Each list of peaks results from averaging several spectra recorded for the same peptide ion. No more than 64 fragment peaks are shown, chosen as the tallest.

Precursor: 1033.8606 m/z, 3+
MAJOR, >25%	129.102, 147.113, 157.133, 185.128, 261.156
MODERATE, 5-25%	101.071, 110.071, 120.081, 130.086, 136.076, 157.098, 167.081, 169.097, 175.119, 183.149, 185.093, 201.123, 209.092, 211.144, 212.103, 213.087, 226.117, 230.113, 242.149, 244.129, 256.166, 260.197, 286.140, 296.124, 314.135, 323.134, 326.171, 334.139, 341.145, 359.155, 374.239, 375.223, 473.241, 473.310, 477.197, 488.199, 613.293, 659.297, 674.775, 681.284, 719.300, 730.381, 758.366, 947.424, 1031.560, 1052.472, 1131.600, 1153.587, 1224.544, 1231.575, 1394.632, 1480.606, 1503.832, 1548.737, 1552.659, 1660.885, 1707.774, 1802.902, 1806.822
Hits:
#1 LAVPSEYNQVEYFSNVKPDLFADVINK (60%)
Assigned peaks: immonium Q (101.071), immonium F (120.081), y1-H2O (129.102), y1-NH3 (130.086), immonium Y (136.076), y1 (147.113), a2 (157.133), b2 (185.128), y2-NH3 (244.129), y2 (261.156), int ADV (286.140), int PSE-H2O (296.124), int PSE (314.135), int PDL (326.171), int FAD (334.139), y3 (374.239), int PDLF (473.241), y4 (473.310), int PSEY (477.197), int PDLFAD (659.297), int PSEYNQ (719.300), y10 (1131.600)

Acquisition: The sample analysed here came from Escherichia coli. For these spectra the fragmentation method was HCD.